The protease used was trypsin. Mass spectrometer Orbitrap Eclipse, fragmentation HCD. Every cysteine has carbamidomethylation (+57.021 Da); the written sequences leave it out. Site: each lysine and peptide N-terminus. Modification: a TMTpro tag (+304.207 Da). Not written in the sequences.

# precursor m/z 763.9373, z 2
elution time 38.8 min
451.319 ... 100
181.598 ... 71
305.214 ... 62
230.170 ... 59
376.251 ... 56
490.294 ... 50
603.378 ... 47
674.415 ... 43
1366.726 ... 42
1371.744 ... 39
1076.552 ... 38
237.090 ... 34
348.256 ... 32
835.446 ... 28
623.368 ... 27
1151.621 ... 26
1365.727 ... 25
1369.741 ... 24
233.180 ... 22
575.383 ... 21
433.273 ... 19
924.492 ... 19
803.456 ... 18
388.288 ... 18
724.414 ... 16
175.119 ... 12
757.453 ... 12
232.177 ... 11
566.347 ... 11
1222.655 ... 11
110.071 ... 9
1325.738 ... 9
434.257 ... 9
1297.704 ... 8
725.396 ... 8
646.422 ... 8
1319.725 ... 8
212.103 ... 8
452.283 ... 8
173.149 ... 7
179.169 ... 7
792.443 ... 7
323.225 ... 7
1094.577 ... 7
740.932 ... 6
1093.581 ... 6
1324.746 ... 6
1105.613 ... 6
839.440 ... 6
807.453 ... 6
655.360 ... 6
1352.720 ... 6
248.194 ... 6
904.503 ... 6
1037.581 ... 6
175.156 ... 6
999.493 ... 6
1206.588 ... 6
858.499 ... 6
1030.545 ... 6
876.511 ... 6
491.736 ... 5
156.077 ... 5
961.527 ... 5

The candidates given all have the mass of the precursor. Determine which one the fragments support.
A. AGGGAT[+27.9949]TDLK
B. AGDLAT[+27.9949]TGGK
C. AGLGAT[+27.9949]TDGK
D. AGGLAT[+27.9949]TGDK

Pick D, AGGLAT[+27.9949]TGDK. Matching the b and y ions to the spectrum gives 7 for A, 6 for B, 12 for C and 16 for D.

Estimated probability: 0.90
Assigned peaks: 305.214 [tag ion], 348.256 [a1+], 376.251 [b1+], 433.273 [b2+], 451.319 [y1+], 490.294 [b3+], 566.347 [y2+], 575.383 [a4+], 603.378 [b4+], 623.368 [y3+], 646.422 [a5+], 674.415 [b5+], 724.414 [y4+], 803.456 [b6+], 835.446 [y5-H2O+], 876.511 [a7+], 904.503 [b7+], 924.492 [y6+], 961.527 [b8+], 1037.581 [y7+], 1076.552 [b9+], 1151.621 [y9+]